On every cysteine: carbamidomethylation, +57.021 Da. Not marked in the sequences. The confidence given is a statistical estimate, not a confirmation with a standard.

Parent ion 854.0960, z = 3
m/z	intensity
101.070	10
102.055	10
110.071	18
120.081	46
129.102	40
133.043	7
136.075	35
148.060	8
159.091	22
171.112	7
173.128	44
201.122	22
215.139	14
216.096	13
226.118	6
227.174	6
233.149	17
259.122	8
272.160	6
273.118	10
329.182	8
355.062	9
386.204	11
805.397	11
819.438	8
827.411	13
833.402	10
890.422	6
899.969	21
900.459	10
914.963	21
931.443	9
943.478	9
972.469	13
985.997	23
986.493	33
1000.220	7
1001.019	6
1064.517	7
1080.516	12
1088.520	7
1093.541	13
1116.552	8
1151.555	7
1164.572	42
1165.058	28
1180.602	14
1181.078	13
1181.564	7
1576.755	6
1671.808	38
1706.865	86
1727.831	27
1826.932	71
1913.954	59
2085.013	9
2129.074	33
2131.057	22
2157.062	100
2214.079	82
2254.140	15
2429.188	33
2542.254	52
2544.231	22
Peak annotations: 133.04 Imm-C(cam) | 159.09 Imm-W | 171.11 VA internal | 173.13 a2 | 201.12 b2 | 215.14 y2-H2O | 216.10 NT internal | 233.15 y2 | 272.16 b3 | 273.12 GNT internal | 329.18 y3-H2O | 386.20 y4-H2O | 833.40 y8 | 986.00 b19²⁺ | 986.49 b19²⁺+i | 1088.52 y20²⁺ | 1164.57 b22²⁺ | 1826.93 b17 | 1913.95 b18 | 2129.07 a20 | 2157.06 b20 | 2214.08 b21 | 2429.19 b23
Call: TVALPRSCPSAGTRCLVSGWGNTL
Reliability: good
Formula: C108H178N34O34S2
Theoretical neutral mass: 2559.2686 Da
Mass error: -1.0 ppm
Protein match: trypsin (Prss3b, Q9CPN9)
Species: Mus musculus
Observed mass: 2559.266 Da
Residues whose order the peaks leave open: T1-V2, P5-L16

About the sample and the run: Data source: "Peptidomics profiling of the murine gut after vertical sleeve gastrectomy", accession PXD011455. The sample was obtained from Mus musculus. Recorded for this sample: extract: 80% acetonitrile supernatant, HLB solid phase extraction, reduced and alkylated peptides. Digestion protocol: none (no protease). The experiment used Q Exactive as its mass spectrometer.